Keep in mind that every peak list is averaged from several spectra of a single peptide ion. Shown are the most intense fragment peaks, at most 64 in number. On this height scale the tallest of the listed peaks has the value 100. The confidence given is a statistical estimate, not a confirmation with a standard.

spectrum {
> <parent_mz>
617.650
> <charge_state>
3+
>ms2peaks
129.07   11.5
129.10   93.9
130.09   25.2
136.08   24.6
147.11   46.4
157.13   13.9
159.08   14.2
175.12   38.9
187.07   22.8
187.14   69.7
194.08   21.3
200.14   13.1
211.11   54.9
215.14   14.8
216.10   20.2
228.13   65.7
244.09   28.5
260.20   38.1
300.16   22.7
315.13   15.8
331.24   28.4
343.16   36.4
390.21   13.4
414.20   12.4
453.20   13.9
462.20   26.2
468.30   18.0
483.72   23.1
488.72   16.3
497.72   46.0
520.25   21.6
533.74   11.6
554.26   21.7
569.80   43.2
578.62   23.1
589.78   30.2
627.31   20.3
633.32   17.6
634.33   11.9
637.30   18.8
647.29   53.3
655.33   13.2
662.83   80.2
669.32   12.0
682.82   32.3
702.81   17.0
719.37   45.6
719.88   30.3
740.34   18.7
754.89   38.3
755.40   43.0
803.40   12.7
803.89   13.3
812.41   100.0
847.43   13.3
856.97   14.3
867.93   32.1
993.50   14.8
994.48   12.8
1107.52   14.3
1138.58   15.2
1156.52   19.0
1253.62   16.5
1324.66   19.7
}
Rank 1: VQDAIADAEQRGEHALK, almost certain
Modifications: none | Molecular formula: C77H127N25O28 | Share of listed intensity explained: 60% | Protein: Keratin, type II cytoskeletal 2 epidermal (KRT2, P35908) | Stretches of unproven order: V1-Q2, A8-E13
Ion assignments: y1 147.11, y2 260.20, y3 331.24, y4 468.30, y10 1138.58, y10++ 569.80, y11 1253.62, y11++ 627.31, y12 1324.66, y12++ 662.83, y13++ 719.37, y14++ 754.89, y15++ 812.41, b2 228.13, b3 343.16, b4 414.20, y1-H2O 129.10, y1-NH3 130.09, y15-H2O++ 803.40, y15-NH3++ 803.89, y16-NH3++ 867.93, b2-NH3 211.11, a2 200.14, internal-DA-CO 159.08, internal-DA 187.07, internal-QD-CO 216.10, internal-QD 244.09, internal-DAI 300.16, internal-QDA 315.13, y13++ 13C 719.88, y14++ 13C 755.40

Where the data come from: The sample under study is from Homo sapiens. MS/MS fragmentation: HCD.